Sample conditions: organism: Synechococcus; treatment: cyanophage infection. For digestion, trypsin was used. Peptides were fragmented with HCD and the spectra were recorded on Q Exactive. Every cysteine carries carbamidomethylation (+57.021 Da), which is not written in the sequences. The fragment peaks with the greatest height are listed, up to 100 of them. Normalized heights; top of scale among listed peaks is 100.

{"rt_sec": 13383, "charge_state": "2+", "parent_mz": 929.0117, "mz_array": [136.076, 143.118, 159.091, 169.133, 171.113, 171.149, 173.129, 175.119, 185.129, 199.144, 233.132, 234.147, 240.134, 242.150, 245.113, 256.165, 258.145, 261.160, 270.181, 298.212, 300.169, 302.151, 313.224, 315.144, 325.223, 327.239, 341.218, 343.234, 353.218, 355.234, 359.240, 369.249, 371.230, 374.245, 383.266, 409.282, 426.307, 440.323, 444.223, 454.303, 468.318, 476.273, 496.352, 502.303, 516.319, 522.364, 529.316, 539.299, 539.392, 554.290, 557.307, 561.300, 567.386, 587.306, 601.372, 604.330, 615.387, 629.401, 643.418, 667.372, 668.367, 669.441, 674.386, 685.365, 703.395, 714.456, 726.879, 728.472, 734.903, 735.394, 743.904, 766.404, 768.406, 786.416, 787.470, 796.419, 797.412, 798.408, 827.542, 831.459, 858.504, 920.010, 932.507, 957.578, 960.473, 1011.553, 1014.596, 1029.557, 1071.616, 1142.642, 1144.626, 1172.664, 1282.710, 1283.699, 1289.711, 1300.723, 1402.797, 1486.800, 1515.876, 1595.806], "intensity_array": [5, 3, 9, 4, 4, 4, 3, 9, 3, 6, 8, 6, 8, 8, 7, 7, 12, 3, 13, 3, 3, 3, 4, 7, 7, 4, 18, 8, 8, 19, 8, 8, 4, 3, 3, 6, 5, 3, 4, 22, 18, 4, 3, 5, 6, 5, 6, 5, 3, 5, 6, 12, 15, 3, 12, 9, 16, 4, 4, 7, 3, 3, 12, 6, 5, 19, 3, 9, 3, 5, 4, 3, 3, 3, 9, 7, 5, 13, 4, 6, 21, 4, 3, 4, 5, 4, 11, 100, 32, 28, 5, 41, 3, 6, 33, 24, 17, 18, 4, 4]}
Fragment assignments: 175.119 y1 | 359.240 y3 | 561.300 y5 | 674.386 y6 | 787.470 y7 | 858.504 y8 | 957.578 y9 | 1014.596 y10 | 1071.616 y11 | 1172.664 y12 | 1300.723 y13 | 1486.800 y14 | 743.904 y14^2 | 171.113 b2 | 258.145 b3 | 371.230 b4 | 557.307 b5 | 685.365 b6 | 786.416 b7 | 1282.710 y13-18 | 1283.699 y13-17 | 734.903 y14-18^2 | 735.394 y14-17^2 | 240.134 b3-18 | 353.218 b4-18 | 539.299 b5-18 | 768.406 b7-18 | 143.118 a2 | 343.234 a4 | 529.316 a5 | 920.010 parent-18^2 | 298.212 internal ALL | 341.218 internal GVAL | 444.223 internal GSIW | 159.091 imm W
Candidate peptides:
1) LGSIWQTGGVALLSDAIR	99%
PTMs: none | Formula: C83H137N23O25 | Error: -3.6 ppm | Intensity explained: 37% | Bond coverage: 14 of 17 | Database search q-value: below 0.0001 | Observed mass: 1856.009 Da | Residues whose order the peaks leave open: L1-G2, S14-D15, A16-I17